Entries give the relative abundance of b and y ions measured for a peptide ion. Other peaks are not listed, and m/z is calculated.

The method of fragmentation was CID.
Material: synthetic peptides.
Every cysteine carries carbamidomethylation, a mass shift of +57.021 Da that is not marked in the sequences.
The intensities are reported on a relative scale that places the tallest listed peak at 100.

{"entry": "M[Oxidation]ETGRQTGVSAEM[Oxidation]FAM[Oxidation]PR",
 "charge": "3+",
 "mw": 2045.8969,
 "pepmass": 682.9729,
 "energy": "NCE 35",
 "mz": [210.107, 272.172, 277.085, 296.131, 319.160, 360.161, 378.133, 392.678, 410.685, 419.207, 435.154, 439.195, 457.199, 488.729, 490.244, 492.717, 532.245, 536.234, 567.764, 591.255, 614.278, 632.285, 637.313, 705.803, 719.314, 728.832, 779.337, 784.348, 814.856, 820.362, 835.393, 877.383, 885.917, 888.373, 913.391, 936.900, 950.438, 976.452, 984.428, 1063.484, 1071.460, 1134.521, 1170.528, 1227.550, 1263.563, 1410.599, 1456.656, 1612.757, 1628.704],
 "intensity": [1, 22, 2, 1, 1, 1, 1, 2, 2, 20, 2, 3, 3, 5, 11, 4, 4, 10, 4, 2, 4, 12, 14, 10, 1, 2, 16, 15, 31, 4, 5, 6, 7, 100, 9, 34, 3, 11, 4, 3, 6, 2, 1, 1, 1, 1, 1, 1, 1],
 "label": ["y3^2", "y2", "b2", "b5^2", "y5^2", "b6^2", "b3", "y6^2", "b7^2", "y3", "b4", "b8^2", "y7^2", "b9^2", "y4", "y8^2", "b10^2", "y9^2", "b11^2", "b5", "y11^2", "b12^2", "y5", "b13^2", "b6", "y13^2", "b14^2", "y6", "b15^2", "b7", "y15^2", "b8", "y16^2", "b16^2", "y7", "b17^2", "y17^2", "b9", "y8", "b10", "y9", "b11", "y10", "y11", "b12", "b13", "y13", "y14", "b15"]}

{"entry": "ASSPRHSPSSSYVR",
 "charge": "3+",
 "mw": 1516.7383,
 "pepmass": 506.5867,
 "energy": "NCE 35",
 "mz": [159.076, 175.119, 219.129, 246.108, 250.135, 274.187, 306.161, 318.664, 343.161, 362.180, 398.203, 410.707, 437.251, 441.719, 454.223, 497.739, 499.262, 524.283, 541.255, 588.299, 611.315, 636.321, 636.826, 672.321, 680.342, 698.347, 723.353, 723.858, 795.400, 820.406, 882.432, 994.470, 1019.490, 1244.565],
 "intensity": [3, 5, 1, 1, 1, 6, 1, 7, 1, 27, 100, 5, 9, 39, 63, 25, 4, 13, 3, 4, 24, 98, 98, 13, 83, 22, 59, 59, 42, 1, 3, 1, 1, 1],
 "label": ["b2", "y1", "y3^2", "b3", "b5^2", "y2", "y5^2", "b6^2", "b4", "b7^2", "y7^2", "b8^2", "y3", "y8^2", "b9^2", "b10^2", "b5", "y4", "b11^2", "y10^2", "y5", "b6", "y11^2", "b13^2", "y12^2", "y6", "b7", "y13^2", "y7", "b8", "y8", "b10", "y9", "b12"]}

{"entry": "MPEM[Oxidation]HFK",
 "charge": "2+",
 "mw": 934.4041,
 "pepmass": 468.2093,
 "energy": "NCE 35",
 "mz": [147.113, 229.101, 294.181, 321.622, 354.163, 358.143, 395.157, 402.689, 431.240, 505.179, 578.276, 642.237, 707.318, 789.306, 804.371],
 "intensity": [3, 3, 10, 1, 6, 4, 2, 100, 5, 2, 6, 13, 15, 12, 51],
 "label": ["y1", "b2", "y2", "b5^2", "y5^2", "b3", "b6^2", "y6^2", "y3", "b4", "y4", "b5", "y5", "b6", "y6"]}

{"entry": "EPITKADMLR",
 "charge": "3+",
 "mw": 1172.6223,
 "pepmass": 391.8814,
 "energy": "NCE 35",
 "mz": [144.605, 175.119, 210.125, 227.103, 267.639, 285.168, 288.203, 303.157, 340.187, 367.205, 378.200, 417.729, 419.243, 441.234, 443.721, 474.271, 522.797, 534.270, 569.329, 605.308, 640.366, 755.393],
 "intensity": [1, 1, 4, 1, 6, 1, 7, 5, 1, 17, 1, 100, 19, 1, 1, 36, 1, 16, 1, 1, 1, 1],
 "label": ["y2^2", "y1", "y3^2", "b2", "y4^2", "b5^2", "y2", "y5^2", "b3", "y6^2", "b7^2", "y7^2", "y3", "b4", "b8^2", "y8^2", "y9^2", "y4", "b5", "y5", "b6", "b7"]}

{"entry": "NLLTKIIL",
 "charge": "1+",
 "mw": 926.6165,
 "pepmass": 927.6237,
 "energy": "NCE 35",
 "mz": [341.218, 358.270, 442.266, 486.365, 570.361, 587.413, 683.445, 700.497, 796.529, 813.581],
 "intensity": [9, 1, 14, 3, 14, 5, 89, 3, 100, 1],
 "label": ["b3", "y3", "b4", "y4", "b5", "y5", "b6", "y6", "b7", "y7"]}

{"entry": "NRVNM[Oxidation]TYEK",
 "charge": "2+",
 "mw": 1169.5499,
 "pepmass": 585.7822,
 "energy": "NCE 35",
 "mz": [242.635, 271.151, 276.155, 316.153, 344.155, 366.677, 370.220, 401.176, 439.219, 448.208, 450.710, 484.263, 540.266, 631.298, 687.302, 732.346, 801.345, 895.409, 900.413, 1024.452, 1056.514],
 "intensity": [8, 17, 23, 4, 9, 5, 7, 5, 43, 6, 65, 19, 56, 18, 14, 45, 12, 81, 17, 100, 1],
 "label": ["b4^2", "b2", "y2", "b5^2", "y5^2", "b6^2", "b3", "y6^2", "y3", "b7^2", "y7^2", "b4", "y4", "b5", "y5", "b6", "y6", "b7", "y7", "b8", "y8"]}

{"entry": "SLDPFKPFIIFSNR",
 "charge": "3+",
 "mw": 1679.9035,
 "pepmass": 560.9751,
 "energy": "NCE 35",
 "mz": [175.119, 201.123, 262.135, 289.162, 316.150, 318.677, 344.687, 375.219, 376.194, 393.213, 413.203, 466.747, 497.279, 523.262, 523.289, 561.327, 579.832, 634.861, 636.346, 653.366, 683.388, 688.366, 696.882, 740.901, 749.430, 785.419, 797.443, 896.499, 932.488, 993.552, 1045.572, 1158.656],
 "intensity": [1, 8, 4, 2, 15, 13, 1, 1, 20, 1, 1, 2, 2, 63, 63, 1, 15, 2, 16, 10, 63, 3, 3, 100, 1, 1, 1, 1, 4, 1, 16, 4],
 "label": ["y1", "b2", "y4^2", "y2", "b3", "y5^2", "b6^2", "y6^2", "y3", "b7^2", "b4", "b8^2", "y8^2", "y4", "b9^2", "y9^2", "b10^2", "y10^2", "y5", "b11^2", "y11^2", "b6", "b12^2", "y12^2", "y6", "b7", "y13^2", "y7", "b8", "y8", "b9", "b10"]}

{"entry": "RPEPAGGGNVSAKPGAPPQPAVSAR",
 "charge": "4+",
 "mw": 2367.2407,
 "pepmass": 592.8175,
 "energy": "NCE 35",
 "mz": [167.098, 175.119, 192.106, 216.632, 246.156, 252.150, 254.161, 276.150, 300.677, 333.172, 333.188, 361.683, 383.204, 407.883, 413.233, 418.704, 425.910, 432.257, 440.234, 449.589, 461.759, 468.238, 478.600, 480.257, 482.920, 503.294, 511.754, 515.271, 525.788, 547.622, 549.637, 551.294, 568.644, 574.315, 600.346, 606.659, 608.315, 611.320, 622.659, 630.338, 638.362, 646.338, 659.847, 665.337, 673.881, 679.361, 688.357, 717.397, 722.358, 723.876, 728.405, 766.931, 772.402, 820.929, 823.952, 825.458, 836.401, 852.463, 884.958, 909.484, 922.510, 933.484, 935.469, 969.003, 993.529, 993.548, 1022.501, 1093.538, 1097.572, 1221.633, 1446.745],
 "intensity": [1, 1, 1, 1, 1, 1, 1, 1, 21, 3, 3, 1, 1, 1, 1, 11, 1, 6, 1, 1, 25, 41, 1, 1, 3, 8, 15, 12, 1, 8, 2, 1, 1, 7, 77, 1, 1, 10, 2, 1, 2, 3, 1, 2, 4, 2, 1, 43, 1, 100, 2, 4, 6, 1, 1, 5, 10, 1, 50, 1, 1, 1, 3, 1, 1, 1, 1, 3, 1, 1, 1],
 "label": ["y3^2", "y1", "b3^2", "y4^2", "y2", "y5^2", "b2", "b5^2", "y6^2", "b7^2", "y3", "b8^2", "b3", "b13^3", "y8^2", "b9^2", "y13^3", "y4", "b14^3", "y14^3", "y9^2", "b10^2", "y15^3", "b4", "b16^3", "y5", "b11^2", "b17^3", "y11^2", "b18^3", "y17^3", "b5", "y18^3", "y12^2", "y6", "y20^3", "b6", "b13^2", "b20^3", "y21^3", "y13^2", "b21^3", "b14^2", "b7", "y14^2", "b22^3", "b15^2", "y15^2", "b8", "b16^2", "y7", "y16^2", "b17^2", "b18^2", "y17^2", "y8", "b9", "y18^2", "b19^2", "y20^2", "y9", "b20^2", "b10", "b21^2", "y22^2", "y10", "b11", "b12", "b24^2", "b13", "b16"]}

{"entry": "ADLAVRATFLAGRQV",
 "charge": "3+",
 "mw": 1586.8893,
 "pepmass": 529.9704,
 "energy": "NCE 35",
 "mz": [187.071, 230.137, 246.145, 265.656, 300.155, 313.685, 322.198, 349.203, 371.193, 395.732, 399.727, 402.246, 446.256, 459.267, 470.261, 473.261, 481.775, 529.803, 530.305, 559.825, 565.322, 593.833, 609.359, 626.362, 643.389, 644.878, 671.883, 697.399, 701.420, 735.912, 790.457, 798.447, 891.505, 945.515, 962.542, 1058.599, 1118.643, 1129.636],
 "intensity": [1, 1, 2, 8, 5, 2, 12, 1, 4, 12, 12, 3, 1, 100, 3, 27, 3, 1, 1, 9, 61, 4, 16, 6, 18, 22, 9, 3, 13, 23, 9, 6, 1, 12, 1, 4, 1, 1],
 "label": ["b2", "y4^2", "y2", "y5^2", "b3", "b6^2", "y6^2", "b7^2", "b4", "y7^2", "b8^2", "y3", "y8^2", "y4", "b5", "b9^2", "y9^2", "b10^2", "y5", "y10^2", "b11^2", "b12^2", "y11^2", "b6", "y6", "y12^2", "b13^2", "b7", "y13^2", "b14^2", "y7", "b8", "y8", "b9", "y9", "b10", "y10", "b11"]}